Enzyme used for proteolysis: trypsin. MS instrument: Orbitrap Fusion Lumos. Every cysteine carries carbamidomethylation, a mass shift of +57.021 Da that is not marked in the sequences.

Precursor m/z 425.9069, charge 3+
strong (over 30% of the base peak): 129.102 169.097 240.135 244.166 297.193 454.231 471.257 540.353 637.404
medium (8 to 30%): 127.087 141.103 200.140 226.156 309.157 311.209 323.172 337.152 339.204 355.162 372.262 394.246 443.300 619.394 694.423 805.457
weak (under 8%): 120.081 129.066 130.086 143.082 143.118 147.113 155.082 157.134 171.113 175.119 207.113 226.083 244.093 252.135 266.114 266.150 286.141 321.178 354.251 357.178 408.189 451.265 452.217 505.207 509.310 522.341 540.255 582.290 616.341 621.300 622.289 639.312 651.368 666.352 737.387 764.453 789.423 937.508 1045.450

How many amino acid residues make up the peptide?
13 amino acid residues.

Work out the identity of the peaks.
127.09: GP-CO internal | 129.10: y_1-H2O | 130.09: y_1-NH3 | 141.10: a_2 | 143.08: AA internal | 143.12: AV-CO internal | 147.11: y_1 | 155.08: GP internal | 169.10: b_2 | 171.11: AV internal | 200.14: AK internal | 226.16: y_2-H2O | 240.14: b_3 | 244.09: DQ internal | 244.17: y_2 | 252.14: GPP internal | 266.15: PPA internal | 286.14: AVD internal | 297.19: PAK internal | 311.21: a_4 | 323.17: GPPA internal | 339.20: b_4 | 354.25: y_3-H2O | 357.18: AAVD internal | 372.26: y_3 | 394.25: PPAK internal | 443.30: y_4 | 454.23: b_5 | 540.35: y_5 | 582.29: b_6 | 621.30: b_7-H2O | 622.29: b_7-NH3 | 637.40: y_6 | 639.31: b_7 | 694.42: y_7 | 805.46: y_8-NH3 | 937.51: y_9

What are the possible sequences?
PAAVDQGPPAKPK
Estimated confidence: 99%

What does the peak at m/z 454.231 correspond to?
The peak at m/z 454.231 belongs to b_5, i.e. the first 5 residues (PAAVD), charge 1+.

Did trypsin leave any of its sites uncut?
None were missed.

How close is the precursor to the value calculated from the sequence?
Computed m/z 425.9067, giving +0.5 ppm error.

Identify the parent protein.
Uncharacterized protein (g.20930, A0A1B6FEJ3, Cuerna arida), residues 116 to 128 (not unique: other genes encoding it, 1).